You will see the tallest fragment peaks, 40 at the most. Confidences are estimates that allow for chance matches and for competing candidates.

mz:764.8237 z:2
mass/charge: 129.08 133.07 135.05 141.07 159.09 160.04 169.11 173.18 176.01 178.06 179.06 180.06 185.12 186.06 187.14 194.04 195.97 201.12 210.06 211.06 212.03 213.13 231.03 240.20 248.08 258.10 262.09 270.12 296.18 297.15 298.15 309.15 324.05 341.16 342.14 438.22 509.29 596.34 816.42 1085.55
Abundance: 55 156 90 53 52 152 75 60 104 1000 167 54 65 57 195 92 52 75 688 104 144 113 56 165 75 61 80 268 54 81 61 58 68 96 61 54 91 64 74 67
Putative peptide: GEEGAPGDPAASLEDN (prob. 0.80)
Precursor neutral mass: 1527.633 Da
What each peak is: {"y1": 133.07, "a2": 159.09, "b2-H2O": 169.11, "b2": 187.14, "y2-NH3": 231.03, "y2": 248.08, "y8": 816.42, "y11": 1085.55}

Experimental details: Digestion enzyme: trypsin. MS2 fragmentation method: HCD. Fragment tolerance: 0.5 m/z.